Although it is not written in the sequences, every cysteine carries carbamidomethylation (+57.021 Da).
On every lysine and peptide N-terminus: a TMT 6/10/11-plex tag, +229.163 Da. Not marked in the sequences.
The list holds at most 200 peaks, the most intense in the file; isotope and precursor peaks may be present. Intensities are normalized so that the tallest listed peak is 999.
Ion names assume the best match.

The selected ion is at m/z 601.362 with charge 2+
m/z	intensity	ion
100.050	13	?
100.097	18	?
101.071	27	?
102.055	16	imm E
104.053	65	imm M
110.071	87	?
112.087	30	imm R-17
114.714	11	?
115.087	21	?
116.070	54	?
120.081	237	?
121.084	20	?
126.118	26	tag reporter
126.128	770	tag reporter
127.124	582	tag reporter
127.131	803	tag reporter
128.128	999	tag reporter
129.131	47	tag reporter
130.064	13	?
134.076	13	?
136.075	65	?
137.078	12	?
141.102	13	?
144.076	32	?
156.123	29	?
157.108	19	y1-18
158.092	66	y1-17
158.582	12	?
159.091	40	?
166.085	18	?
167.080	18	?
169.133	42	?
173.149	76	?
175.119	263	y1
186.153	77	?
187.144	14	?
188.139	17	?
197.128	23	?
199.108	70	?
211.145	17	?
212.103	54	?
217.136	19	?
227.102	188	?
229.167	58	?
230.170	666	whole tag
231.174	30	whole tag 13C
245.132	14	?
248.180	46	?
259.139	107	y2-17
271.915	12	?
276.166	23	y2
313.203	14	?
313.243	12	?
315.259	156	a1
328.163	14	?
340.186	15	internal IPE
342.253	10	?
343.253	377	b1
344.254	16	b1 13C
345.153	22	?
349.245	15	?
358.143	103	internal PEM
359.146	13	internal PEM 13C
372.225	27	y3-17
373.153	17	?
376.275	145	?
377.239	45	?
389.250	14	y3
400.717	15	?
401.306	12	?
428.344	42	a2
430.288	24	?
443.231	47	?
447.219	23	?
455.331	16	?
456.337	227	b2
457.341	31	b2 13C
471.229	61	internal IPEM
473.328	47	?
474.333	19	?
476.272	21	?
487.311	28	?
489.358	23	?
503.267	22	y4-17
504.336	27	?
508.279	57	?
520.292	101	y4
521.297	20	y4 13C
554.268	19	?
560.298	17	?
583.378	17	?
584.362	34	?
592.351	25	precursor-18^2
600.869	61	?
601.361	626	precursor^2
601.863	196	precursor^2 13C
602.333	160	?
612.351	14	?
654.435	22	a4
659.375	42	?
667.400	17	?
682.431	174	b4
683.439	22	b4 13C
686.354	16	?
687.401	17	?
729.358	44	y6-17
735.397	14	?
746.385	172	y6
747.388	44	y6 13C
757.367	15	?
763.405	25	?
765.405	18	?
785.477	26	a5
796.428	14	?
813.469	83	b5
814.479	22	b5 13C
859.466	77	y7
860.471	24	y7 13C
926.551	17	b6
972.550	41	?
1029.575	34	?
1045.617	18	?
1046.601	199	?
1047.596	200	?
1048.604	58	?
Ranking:
1. LIPEMLTR (very high)
Chemical formula: C51[13C]4H97N12[15N]O14S; Theoretical neutral mass: 1200.7103 Da; Matched intensity: 70%; Bond coverage: 6 of 7; Protein match: Serpin A3-8 (SERPINA3-8, A6QPQ2); Protein positions: 288-295; Neutral mass: 1200.709 Da; Order not shown by the fragments: P3-E4

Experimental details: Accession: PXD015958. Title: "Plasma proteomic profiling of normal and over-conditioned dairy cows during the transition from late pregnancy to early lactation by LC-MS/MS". Biological source: Bos taurus. Sample conditions: strain: Holstein; material: blood plasma. The protease here was trypsin. The spectra were recorded on Q Exactive Plus.